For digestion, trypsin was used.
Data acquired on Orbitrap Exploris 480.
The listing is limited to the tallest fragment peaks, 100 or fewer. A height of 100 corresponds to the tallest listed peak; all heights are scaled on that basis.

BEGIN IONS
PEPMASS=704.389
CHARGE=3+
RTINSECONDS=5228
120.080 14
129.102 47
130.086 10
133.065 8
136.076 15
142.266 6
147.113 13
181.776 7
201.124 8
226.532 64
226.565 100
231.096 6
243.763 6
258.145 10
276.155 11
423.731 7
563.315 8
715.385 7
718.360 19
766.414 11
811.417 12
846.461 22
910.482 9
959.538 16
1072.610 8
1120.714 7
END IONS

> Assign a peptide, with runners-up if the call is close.
[-17.0265]-QLDKLTEVEIIKAELEEK (near certain)

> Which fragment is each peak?
- 129.102: y1-H2O
- 846.461: y7
- 718.360: y6
- 959.538: y8
- 147.113: y1
- 811.417: b7
- 276.155: y2
- 258.145: y2-H2O
- 130.086: y1-NH3
- 910.482: b8
- 563.315: b5-H2O
- 715.385: y12^2+
- 423.731: y7^2+

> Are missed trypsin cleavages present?
2 missed, following K4 and K12.

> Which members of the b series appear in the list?
b7 and b8.

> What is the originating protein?
Septin (DAEQUDRAFT_751658, A0A165NYD4, Daedalea quercina), residues 69 to 86 (not unique: other genes encoding it, 1).

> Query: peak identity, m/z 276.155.
The ion y2 gives the peak at m/z 276.155; it corresponds to the last 2 residues (EK), charge 1+.